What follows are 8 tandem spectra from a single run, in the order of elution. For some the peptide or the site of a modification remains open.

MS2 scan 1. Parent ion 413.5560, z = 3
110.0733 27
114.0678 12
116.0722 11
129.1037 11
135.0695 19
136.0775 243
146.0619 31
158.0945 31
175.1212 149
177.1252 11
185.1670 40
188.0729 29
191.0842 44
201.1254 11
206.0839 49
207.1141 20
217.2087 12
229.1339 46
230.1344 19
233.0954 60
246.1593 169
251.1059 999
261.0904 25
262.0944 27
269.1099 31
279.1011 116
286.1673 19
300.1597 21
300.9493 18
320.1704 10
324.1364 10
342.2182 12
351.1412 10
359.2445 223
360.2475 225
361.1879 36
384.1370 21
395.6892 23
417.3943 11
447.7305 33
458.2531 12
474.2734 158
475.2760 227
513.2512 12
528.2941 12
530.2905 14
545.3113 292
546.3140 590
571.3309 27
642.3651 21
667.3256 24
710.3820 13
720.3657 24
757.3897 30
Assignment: VIMHDAPIDAR at M+1
Estimated probability: 99%
Also possible: none in contention
What each peak is: y2+ at 246.1593; y4+ at 474.2734; y1+ at 175.1212; y2-NH3+ at 229.1339; a2+ at 185.1670; y3+ at 361.1879; y8++ at 447.7305; y1-NH3+ at 158.0945; y7+ at 757.3897; y5+ at 571.3309; H immonium at 110.0733; b6+ at 667.3256; y6+ at 642.3651; y5++ at 286.1673; y9++ at 513.2512

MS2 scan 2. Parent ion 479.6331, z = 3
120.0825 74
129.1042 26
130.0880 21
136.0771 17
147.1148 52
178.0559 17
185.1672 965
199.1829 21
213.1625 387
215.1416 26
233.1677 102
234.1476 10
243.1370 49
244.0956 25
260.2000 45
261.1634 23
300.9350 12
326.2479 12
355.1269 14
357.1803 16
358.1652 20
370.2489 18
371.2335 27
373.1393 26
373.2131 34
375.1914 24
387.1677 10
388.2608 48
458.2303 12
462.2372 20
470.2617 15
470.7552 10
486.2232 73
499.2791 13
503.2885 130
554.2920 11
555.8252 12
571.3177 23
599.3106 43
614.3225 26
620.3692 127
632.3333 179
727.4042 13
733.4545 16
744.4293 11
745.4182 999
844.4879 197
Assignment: VIIIGATHAGTAAIK at M+1
Estimated probability: 85%
Also possible: none in contention
What each peak is: a2+ at 185.1672; b2+ at 213.1625; y1+ at 147.1148; y2+ at 260.2000; y1-H2O+ at 129.1042; y1-NH3+ at 130.0880; y11++ at 499.2791; b3+ at 326.2479; y12++ at 555.8252

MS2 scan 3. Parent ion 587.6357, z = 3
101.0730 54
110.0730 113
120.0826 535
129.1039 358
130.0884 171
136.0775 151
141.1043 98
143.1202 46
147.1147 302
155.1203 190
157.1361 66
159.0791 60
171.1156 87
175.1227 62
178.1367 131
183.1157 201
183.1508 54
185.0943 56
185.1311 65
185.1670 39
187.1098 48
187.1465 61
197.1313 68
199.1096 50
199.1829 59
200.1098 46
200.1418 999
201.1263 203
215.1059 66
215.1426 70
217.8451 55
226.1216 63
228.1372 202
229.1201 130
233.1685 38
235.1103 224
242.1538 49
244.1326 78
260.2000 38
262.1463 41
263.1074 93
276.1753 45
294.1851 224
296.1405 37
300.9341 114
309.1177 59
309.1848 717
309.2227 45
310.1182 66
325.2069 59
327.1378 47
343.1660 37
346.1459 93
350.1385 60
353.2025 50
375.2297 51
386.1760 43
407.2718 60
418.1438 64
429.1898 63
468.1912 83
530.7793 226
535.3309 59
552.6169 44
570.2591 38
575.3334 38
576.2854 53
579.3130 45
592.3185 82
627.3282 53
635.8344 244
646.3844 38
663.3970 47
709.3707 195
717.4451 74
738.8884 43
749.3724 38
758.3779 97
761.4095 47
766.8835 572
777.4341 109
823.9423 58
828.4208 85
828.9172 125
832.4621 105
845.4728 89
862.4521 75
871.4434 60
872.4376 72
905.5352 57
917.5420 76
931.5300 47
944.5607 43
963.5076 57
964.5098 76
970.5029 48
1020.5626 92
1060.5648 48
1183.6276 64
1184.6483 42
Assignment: NIDFSYDKNQQLFK at M+1
Estimated probability: 99%
Also possible: none in contention
What each peak is: a2+ at 200.1418; y12++ at 766.8835; F immonium at 120.0826; y1-H2O+ at 129.1039; y1+ at 147.1147; y10++ at 635.8344; y2+ at 294.1851; b2+ at 228.1372; y11++ at 709.3707; y1-NH3+ at 130.0884; Y immonium at 136.0775; y6+ at 777.4341; y8+ at 1020.5626; y9++ at 592.3185; y9+ at 1183.6276; int(DFS) at 350.1385; y3+ at 407.2718; y4+ at 535.3309; y7+ at 905.5352; Q immonium at 101.0730; y5+ at 663.3970; y2-H2O+ at 276.1753; b3+ at 343.1660

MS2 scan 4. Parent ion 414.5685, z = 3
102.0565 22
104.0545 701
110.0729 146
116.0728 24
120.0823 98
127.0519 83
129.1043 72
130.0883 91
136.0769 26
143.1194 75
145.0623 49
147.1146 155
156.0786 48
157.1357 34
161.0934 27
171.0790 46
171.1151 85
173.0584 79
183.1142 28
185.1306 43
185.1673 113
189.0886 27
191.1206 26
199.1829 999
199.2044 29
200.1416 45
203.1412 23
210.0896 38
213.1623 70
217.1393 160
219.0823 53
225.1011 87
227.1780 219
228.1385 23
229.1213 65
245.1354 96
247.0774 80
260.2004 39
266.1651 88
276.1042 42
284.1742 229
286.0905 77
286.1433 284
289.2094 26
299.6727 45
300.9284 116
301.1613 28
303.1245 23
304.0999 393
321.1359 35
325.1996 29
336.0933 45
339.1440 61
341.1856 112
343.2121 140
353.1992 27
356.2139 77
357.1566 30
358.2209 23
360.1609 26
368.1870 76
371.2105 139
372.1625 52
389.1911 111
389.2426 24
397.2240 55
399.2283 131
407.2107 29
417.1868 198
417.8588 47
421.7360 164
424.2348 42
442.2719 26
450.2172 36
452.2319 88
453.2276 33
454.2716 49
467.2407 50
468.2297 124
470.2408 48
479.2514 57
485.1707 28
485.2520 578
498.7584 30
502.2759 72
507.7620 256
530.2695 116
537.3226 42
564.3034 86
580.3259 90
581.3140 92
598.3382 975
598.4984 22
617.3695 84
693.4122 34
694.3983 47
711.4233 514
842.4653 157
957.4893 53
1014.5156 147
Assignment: LLGDMLLNSHK at M+1
Estimated probability: 99%
Also possible: none in contention
What each peak is: a2+ at 199.1829; y5+ at 598.3382; M immonium at 104.0545; y4+ at 485.2520; y6+ at 711.4233; int(GDM) at 304.0999; int(LGD) at 286.1433; y9++ at 507.7620; y2+ at 284.1742; b2+ at 227.1780; int(LGDM) at 417.1868; y7++ at 421.7360; int(ML-CO) at 217.1393; y7+ at 842.4653; y1+ at 147.1146; y9+ at 1014.5156; H immonium at 110.0729; y3+ at 371.2105; b4+ at 399.2283; y4-NH3+ at 468.2297; b5+ at 530.2695; int(ML) at 245.1354; y5-NH3+ at 581.3140; y1-NH3+ at 130.0883; y5-H2O+ at 580.3259; y2-H2O+ at 266.1651; int(LNSH) at 452.2319; int(SH) at 225.1011; y10++ at 564.3034; int(LG) at 171.1151; int(DM) at 247.0774; int(GD) at 173.0584; y6++ at 356.2139; int(LG-CO) at 143.1194; a5+ at 502.2759; y1-H2O+ at 129.1043; int(NSH) at 339.1440; y8++ at 479.2514; int(DM-CO) at 219.0823; y8+ at 957.4893; y4-H2O+ at 467.2407; int(GD-CO) at 145.0623; y8-H2O++ at 470.2408; y6-NH3+ at 694.3983; int(LN-CO) at 200.1416; y5++ at 299.6727; int(NSH-H2O) at 321.1359; y6-H2O+ at 693.4122; y9-H2O++ at 498.7584; y3-H2O+ at 353.1992; int(DML) at 360.1609; int(MLL) at 358.2209; int(LN) at 228.1385

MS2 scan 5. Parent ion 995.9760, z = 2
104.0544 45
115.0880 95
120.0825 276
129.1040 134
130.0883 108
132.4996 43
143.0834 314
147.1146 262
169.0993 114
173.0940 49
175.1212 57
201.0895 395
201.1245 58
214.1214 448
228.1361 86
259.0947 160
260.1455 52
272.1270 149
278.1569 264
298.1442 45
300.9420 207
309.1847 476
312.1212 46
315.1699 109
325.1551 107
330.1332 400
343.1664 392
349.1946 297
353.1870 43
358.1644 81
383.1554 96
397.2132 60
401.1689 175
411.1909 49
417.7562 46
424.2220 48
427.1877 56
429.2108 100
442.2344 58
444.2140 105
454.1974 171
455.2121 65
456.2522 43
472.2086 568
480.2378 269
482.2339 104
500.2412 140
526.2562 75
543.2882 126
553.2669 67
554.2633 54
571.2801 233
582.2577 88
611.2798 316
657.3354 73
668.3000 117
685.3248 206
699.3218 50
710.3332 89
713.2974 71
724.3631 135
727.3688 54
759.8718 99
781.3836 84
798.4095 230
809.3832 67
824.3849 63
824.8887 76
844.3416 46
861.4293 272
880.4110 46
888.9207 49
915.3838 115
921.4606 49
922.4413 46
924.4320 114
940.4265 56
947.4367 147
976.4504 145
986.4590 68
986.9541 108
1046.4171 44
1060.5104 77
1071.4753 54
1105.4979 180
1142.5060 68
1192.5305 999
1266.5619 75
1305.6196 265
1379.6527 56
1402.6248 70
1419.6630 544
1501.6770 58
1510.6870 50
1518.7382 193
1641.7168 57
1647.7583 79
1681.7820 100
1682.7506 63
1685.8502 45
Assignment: AAAEEVNISEDHIMMAMK at M+1
Estimated probability: 99%
Also possible: none in contention
What each peak is: y10+ at 1192.5305; b5+ at 472.2086; y12+ at 1419.6630; b3+ at 214.1214; int(AEE) at 330.1332; int(AE) at 201.0895; b4+ at 343.1664; y5+ at 611.2798; b2+ at 143.0834; y3+ at 349.1946; y7+ at 861.4293; y4+ at 480.2378; y11+ at 1305.6196; y2+ at 278.1569; y1+ at 147.1146; b6+ at 571.2801; b8+ at 798.4095; b7+ at 685.3248; y13+ at 1518.7382; y9+ at 1105.4979; int(AAEE) at 401.1689; b5-H2O+ at 454.1974; int(EE) at 259.0947; int(AAE) at 272.1270; y8+ at 976.4504; y6+ at 724.3631; y1-H2O+ at 129.1040; a6+ at 543.2882; b7-NH3+ at 668.3000; y16++ at 924.4320; a4+ at 315.1699; y1-NH3+ at 130.0883; precursor-NH3++ at 986.9541; b4-H2O+ at 325.1551; a5+ at 444.2140; y13++ at 759.8718; a2+ at 115.0880; y12++ at 710.3332; int(NI) at 228.1361; b8-NH3+ at 781.3836; int(EEV) at 358.1644; y14+ at 1647.7583; y14++ isotope at 824.8887; b12+ at 1266.5619; y12-NH3+ at 1402.6248; precursor-H2O++ at 986.4590; b6-H2O+ at 553.2669; y14++ at 824.3849; int(IS) at 201.1245; b13+ at 1379.6527; y2-H2O+ at 260.1455; b14+ at 1510.6870; int(AE-CO) at 173.0940; y15++ at 888.9207; int(AEE-H2O) at 312.1212; M immonium at 104.0544; int(EVNI) at 456.2522

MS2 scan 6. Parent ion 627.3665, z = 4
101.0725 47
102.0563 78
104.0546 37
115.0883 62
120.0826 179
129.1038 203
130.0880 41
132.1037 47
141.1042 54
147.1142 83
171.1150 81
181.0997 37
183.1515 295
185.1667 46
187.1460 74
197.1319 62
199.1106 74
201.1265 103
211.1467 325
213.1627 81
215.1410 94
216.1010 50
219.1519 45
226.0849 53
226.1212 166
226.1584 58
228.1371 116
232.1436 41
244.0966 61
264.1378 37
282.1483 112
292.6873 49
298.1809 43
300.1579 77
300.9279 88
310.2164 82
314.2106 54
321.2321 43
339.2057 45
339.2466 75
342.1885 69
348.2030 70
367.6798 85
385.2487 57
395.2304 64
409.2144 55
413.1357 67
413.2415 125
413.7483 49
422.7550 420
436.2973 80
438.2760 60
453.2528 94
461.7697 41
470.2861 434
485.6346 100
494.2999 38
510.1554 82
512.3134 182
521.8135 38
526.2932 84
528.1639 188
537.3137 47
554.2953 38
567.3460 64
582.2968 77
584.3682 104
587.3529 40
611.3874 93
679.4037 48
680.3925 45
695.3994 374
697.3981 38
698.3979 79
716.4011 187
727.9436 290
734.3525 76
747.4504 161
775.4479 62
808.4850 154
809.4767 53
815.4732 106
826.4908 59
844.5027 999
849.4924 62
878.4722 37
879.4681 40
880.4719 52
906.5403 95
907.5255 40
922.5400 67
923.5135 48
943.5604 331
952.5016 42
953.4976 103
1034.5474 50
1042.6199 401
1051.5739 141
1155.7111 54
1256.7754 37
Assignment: KPLMPQLNEPTTIVVPPLKFDK at M+1
Estimated probability: 99%
Also possible: none in contention
What each peak is: y7+ at 844.5027; b4+ at 470.2861; y7++ at 422.7550; b6+ at 695.3994; y8+ at 943.5604; int(PL) at 211.1467; int(PL-CO) at 183.1515; y13++ at 727.9436; y1-H2O+ at 129.1038; int(PTTIV) at 512.3134; F immonium at 120.0826; int(PQ) at 226.1212; y6+ at 747.4504; b7+ at 808.4850; b9+ at 1051.5739; int(PTTI) at 413.2415; int(LN) at 228.1371; int(PTT-H2O) at 282.1483; y13+++ at 485.6346; b4-NH3+ at 453.2528; int(TI) at 215.1410; int(PTTIVV) at 611.3874; b9++ at 526.2932; y1+ at 147.1142; int(IV) at 213.1627; int(PT-CO) at 171.1150; int(PPLK) at 436.2973; int(PPLKFD) at 698.3979; E immonium at 102.0563; int(PTT) at 300.1579; int(PQLNE) at 582.2968; b3+ at 339.2466; int(PT) at 199.1106; int(TI-CO) at 187.1460; b6++ at 348.2030; int(PLM) at 342.1885; b8+ at 922.5400; b5+ at 567.3460; int(VP) at 197.1319; y15++ at 849.4924; int(NE) at 244.0966; y7-H2O+ at 826.4908; b2+ at 226.1584; y3+ at 409.2144; int(TIV) at 314.2106; y10+ at 1155.7111; int(NE-H2O) at 226.0849; b9-NH3+ at 1034.5474; int(NE-CO) at 216.1010; y7-H2O++ at 413.7483; Q immonium at 101.0725; y4+ at 537.3137; int(IV-CO) at 185.1667; int(PQL) at 339.2057; int(PLMPQL) at 680.3925; b3-H2O+ at 321.2321; y1-NH3+ at 130.0880; b8++ at 461.7697; int(PT-H2O) at 181.0997; M immonium at 104.0546; y11+ at 1256.7754

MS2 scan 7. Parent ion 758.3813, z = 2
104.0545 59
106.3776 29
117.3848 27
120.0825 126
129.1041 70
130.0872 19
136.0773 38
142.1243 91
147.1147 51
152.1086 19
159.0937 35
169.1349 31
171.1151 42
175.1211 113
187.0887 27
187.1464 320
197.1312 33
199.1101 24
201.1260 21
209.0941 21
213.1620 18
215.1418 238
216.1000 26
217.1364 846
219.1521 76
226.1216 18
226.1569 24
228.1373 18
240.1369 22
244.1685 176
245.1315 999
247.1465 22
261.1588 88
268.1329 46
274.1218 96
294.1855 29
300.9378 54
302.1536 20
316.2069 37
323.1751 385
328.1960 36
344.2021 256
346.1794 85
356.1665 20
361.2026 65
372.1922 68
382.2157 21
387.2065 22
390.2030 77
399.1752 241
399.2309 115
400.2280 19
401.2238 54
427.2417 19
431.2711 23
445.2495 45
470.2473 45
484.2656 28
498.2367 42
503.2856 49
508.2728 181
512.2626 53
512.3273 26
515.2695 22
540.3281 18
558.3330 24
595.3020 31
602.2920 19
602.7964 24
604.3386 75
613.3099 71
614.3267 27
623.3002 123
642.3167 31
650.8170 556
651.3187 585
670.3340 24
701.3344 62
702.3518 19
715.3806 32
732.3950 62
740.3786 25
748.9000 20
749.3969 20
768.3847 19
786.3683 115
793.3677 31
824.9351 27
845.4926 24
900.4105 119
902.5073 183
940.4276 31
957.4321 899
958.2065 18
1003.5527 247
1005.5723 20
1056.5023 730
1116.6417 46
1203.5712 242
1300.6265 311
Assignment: ITPFVGNYDFWR at M+1
Estimated probability: 90%
Also possible: none in contention
What each peak is: int(PF) at 245.1315; y7+ at 957.4321; int(PF-CO) at 217.1364; y8+ at 1056.5023; y10++ isotope at 651.3187; y10++ at 650.8170; a2+ at 187.1464; y10+ at 1300.6265; int(PFV) at 344.2021; y9+ at 1203.5712; b2+ at 215.1418; y3+ at 508.2728; F immonium at 120.0825; y4+ at 623.3002; y6+ at 900.4105; y5+ at 786.3683; y1+ at 175.1211; int(TPF) at 346.1794; int(FV-CO) at 219.1521; y2+ at 361.2026; y11++ at 701.3344; int(PFVG) at 401.2238; int(TPFV) at 445.2495; int(TP-CO) at 171.1151; Y immonium at 136.0773; W immonium at 159.0937; b2-H2O+ at 197.1312; b3-H2O+ at 294.1855; y9++ isotope at 602.7964; int(TP) at 199.1101; b5+ at 558.3330; int(FV) at 247.1465; int(PFVGN) at 515.2695; y9++ at 602.2920; b5-H2O+ at 540.3281

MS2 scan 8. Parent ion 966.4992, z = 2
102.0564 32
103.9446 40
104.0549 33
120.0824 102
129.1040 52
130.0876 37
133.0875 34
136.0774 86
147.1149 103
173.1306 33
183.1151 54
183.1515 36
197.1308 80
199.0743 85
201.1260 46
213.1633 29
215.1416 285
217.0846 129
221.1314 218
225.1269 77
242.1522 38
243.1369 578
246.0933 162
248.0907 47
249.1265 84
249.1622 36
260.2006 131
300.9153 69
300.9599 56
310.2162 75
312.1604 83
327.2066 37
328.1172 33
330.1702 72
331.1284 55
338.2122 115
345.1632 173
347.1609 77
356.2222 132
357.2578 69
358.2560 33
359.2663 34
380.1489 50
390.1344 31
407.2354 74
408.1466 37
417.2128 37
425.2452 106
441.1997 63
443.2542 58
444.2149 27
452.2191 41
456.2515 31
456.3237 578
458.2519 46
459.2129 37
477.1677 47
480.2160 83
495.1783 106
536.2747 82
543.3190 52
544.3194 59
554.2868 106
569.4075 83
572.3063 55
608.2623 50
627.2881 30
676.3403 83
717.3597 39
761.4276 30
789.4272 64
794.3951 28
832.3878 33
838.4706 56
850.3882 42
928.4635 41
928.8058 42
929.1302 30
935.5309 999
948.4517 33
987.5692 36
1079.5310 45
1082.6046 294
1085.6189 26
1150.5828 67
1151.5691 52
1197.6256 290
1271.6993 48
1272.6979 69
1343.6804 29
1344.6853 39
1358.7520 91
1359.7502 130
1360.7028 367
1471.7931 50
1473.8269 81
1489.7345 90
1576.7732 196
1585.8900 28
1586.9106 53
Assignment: ELLSEYDFPGD(-18.01)DIPVLK
Estimated probability: 45%
Also possible: ELLSEYDFPGDD(-18.01)IPVLK, probability 45%
What each peak is, assuming the first: y9+ at 935.5309; y4+ at 456.3237; b2+ at 243.1369; y12+ at 1360.7028; y10+ at 1082.6046; y11+ at 1197.6256; a2+ at 215.1416; y14+ at 1576.7732; b3+ at 356.2222; y2+ at 260.2006; int(SE) at 217.0846; b3-H2O+ at 338.2122; b4-H2O+ at 425.2452; int(SEYD) at 495.1783; b5-H2O+ at 554.2868; y1+ at 147.1149; F immonium at 120.0824; y13+ at 1489.7345; Y immonium at 136.0774; int(SE-H2O) at 199.0743; y5+ at 569.4075; int(PGD(-18.01)DI) at 480.2160; int(LSE-H2O) at 312.1604; int(PV) at 197.1308; b2-H2O+ at 225.1269; int(IPV) at 310.2162; int(LSE) at 330.1702; b4+ at 443.2542; y8+ at 838.4706; b5+ at 572.3063; int(LS-H2O) at 183.1151; y1-H2O+ at 129.1040; int(SEY) at 380.1489; int(LS) at 201.1260; b7+ at 850.3882; y12-NH3+ isotope at 1344.6853; b6-H2O+ at 717.3597; int(EYD) at 408.1466; y1-NH3+ at 130.0876; y3+ at 359.2663; int(LS-CO) at 173.1306; b7-H2O+ at 832.3878; a1+ at 102.0564; int(EYD-H2O) at 390.1344; y12-NH3+ at 1343.6804; int(VL) at 213.1633

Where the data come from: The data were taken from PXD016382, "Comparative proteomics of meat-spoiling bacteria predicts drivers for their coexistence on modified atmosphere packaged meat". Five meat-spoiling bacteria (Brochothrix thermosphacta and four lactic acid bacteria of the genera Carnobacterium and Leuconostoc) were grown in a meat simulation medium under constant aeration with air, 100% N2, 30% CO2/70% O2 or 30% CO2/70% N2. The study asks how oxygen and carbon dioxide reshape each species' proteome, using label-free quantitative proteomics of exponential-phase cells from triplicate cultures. Sample conditions: material: bacterial cells; medium: meat simulation medium; time: exponential growth phase. Enzyme: trypsin. Instrument and fragmentation method: Q Exactive HF-X, HCD.